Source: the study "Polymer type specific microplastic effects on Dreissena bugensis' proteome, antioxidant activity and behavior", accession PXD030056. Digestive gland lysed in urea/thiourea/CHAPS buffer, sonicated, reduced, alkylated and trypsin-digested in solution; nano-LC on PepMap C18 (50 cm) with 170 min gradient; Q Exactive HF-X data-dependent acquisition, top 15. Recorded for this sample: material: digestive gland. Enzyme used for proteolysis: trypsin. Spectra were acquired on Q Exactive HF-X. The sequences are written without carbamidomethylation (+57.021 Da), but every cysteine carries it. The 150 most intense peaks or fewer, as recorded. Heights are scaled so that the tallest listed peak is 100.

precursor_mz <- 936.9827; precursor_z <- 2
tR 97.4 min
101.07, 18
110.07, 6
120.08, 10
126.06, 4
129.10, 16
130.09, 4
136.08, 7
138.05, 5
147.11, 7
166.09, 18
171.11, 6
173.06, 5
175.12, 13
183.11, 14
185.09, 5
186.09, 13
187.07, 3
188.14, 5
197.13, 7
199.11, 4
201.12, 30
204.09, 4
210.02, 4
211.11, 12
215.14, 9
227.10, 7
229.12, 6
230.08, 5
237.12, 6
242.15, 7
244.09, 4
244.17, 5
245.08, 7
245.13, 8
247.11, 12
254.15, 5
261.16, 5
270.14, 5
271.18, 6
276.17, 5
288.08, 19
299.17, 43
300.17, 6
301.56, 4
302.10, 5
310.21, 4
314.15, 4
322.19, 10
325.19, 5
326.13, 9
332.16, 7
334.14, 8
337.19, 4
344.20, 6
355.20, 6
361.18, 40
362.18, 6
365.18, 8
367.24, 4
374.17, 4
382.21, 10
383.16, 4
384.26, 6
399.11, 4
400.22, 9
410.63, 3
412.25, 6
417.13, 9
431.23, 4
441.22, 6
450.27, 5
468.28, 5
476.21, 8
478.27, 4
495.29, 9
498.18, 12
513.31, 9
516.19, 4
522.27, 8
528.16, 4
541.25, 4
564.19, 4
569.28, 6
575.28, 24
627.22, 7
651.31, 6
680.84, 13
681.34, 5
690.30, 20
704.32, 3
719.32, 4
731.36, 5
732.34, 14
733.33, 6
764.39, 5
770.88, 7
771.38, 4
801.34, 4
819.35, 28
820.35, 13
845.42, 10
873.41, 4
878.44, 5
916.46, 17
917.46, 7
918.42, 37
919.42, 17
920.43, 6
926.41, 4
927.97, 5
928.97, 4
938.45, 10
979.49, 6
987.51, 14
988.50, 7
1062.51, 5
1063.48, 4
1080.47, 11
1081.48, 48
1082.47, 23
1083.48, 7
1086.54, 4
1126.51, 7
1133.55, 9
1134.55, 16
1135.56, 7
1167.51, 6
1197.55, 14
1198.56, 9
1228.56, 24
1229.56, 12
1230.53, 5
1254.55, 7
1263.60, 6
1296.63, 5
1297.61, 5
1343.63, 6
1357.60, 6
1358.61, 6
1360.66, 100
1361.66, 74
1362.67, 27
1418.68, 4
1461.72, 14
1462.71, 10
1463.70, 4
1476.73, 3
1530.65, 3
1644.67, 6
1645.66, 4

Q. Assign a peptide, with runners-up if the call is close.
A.
1. LGQLTPEFAALYQHER: high, 99%

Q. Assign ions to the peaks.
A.
1360.66: y(11)
1361.66: y(11) iso1
299.17: b(3)
1362.67: y(11) iso2
101.07: Imm-Q
916.46: y(7)
1134.55: y(9)
732.34: y(5)
987.51: y(8)
1461.72: y(12)
175.12: y(1)
680.84: y(11)^2+
120.08: Imm-F
845.42: y(6)
400.22: GQLT internal
495.29: b(5)-H2O
513.31: b(5)
1135.56: y(9) iso1
917.46: y(7) iso1
136.08: Imm-Y
384.26: a(4)
171.11: b(2)
110.07: Imm-H
1263.60: y(10)
412.25: b(4)
300.17: b(3) iso1
271.18: a(3)
1343.63: y(11)-NH3
441.22: y(3)
569.28: y(4)
927.97: p-H2O^2+
681.34: y(11)^2+ iso1
731.36: y(12)^2+
374.17: PEF internal
Looks chimeric with: VM[+15.9949]SPFVAM[+15.9949]TNIENFNK (2+), giving y(1) 147.11, b(2) 247.11, y(2) 261.16, b(3) 334.14, y(4) 522.27, y(5) 651.31, y(8) 979.49, y(9) 1126.51, y(10) 1197.55, y(11) 1296.63